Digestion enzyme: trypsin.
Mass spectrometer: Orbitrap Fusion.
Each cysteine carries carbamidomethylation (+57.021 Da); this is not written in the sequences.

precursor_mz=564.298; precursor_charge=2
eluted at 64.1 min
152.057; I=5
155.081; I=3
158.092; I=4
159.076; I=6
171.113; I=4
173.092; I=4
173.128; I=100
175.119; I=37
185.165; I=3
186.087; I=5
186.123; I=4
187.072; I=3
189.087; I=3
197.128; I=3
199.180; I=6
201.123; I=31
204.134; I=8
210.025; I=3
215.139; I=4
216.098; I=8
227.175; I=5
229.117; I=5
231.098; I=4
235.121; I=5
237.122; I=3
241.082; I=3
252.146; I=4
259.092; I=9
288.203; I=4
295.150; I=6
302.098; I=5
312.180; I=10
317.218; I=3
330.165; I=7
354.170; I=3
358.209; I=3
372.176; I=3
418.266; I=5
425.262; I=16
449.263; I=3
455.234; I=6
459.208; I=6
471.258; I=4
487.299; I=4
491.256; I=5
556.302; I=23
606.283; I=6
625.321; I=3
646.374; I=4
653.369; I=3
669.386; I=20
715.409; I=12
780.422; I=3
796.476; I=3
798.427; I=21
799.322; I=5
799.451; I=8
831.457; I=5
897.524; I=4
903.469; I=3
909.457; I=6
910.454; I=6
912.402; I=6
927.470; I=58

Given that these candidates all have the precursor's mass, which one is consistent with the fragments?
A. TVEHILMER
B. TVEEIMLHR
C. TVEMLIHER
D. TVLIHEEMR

(B)

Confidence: almost certain, 99%
Peaks accounted for:
y1 175.12
y2 312.18
y3 425.26
y4 556.30
y5 669.39
y6 798.43
y7 927.47
b2 201.12
b3 330.17
b4 459.21
y1-NH3 158.09
y2-NH3 295.15
y6-H2O 780.42
y7-H2O 909.46
y7-H2O++ 455.23
a2 173.13
internal VE 229.12
internal EE-CO 231.10
internal EE-H2O 241.08
internal EE 259.09
internal EEI 372.18
y7-H2O isotope 910.45